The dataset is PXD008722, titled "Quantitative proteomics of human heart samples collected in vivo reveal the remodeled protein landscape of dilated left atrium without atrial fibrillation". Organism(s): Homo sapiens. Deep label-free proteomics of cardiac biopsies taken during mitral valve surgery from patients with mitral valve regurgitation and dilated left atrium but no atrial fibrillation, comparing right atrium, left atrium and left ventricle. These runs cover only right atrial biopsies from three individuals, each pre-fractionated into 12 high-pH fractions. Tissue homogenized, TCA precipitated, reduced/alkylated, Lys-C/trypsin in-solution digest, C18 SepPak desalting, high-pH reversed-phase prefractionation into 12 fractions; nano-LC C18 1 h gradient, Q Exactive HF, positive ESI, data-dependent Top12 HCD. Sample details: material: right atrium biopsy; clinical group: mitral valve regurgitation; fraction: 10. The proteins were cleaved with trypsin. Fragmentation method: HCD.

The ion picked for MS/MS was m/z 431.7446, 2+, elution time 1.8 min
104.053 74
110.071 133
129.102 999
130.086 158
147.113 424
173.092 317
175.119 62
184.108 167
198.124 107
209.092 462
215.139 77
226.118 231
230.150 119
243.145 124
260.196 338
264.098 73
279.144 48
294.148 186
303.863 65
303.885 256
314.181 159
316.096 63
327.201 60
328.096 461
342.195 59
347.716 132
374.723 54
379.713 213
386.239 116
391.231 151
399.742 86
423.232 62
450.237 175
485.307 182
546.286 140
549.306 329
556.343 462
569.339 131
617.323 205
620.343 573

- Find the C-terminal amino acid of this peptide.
  The residue is lysine (K).

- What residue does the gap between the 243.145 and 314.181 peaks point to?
  Gap: 71.036 | Match: alanine (A) | Residue mass: 71.037

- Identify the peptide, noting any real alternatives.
  NKAVGVM[Oxidation]K - 0.99

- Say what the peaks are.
  104.053 (imm. M) | 129.102 (y1-18) | 130.086 (y1-17) | 147.113 (y1) | 198.124 (b4-18^2) | 226.118 (b2-17) | 230.150 (y2-64) | 243.145 (b2) | 294.148 (y2) | 314.181 (b3) | 327.201 (AVGV internal) | 374.723 (y7^2) | 386.239 (y4-64) | 399.742 (precursor-64^2) | 423.232 (precursor-17^2) | 450.237 (y4) | 485.307 (y5-64) | 549.306 (y5) | 556.343 (y6-64) | 569.339 (b6) | 620.343 (y6)

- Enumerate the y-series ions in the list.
  y1, y2, y4, y5, y6 and y7.

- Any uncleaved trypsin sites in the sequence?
  Cleavage did not occur after K2; the total is 1.

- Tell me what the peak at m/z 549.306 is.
  m/z 549.306 corresponds to y5, i.e. the last 5 residues (VGVMK), charge 1+.

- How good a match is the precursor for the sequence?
  The calculated m/z comes out at 431.7444, for an error of +0.5 ppm.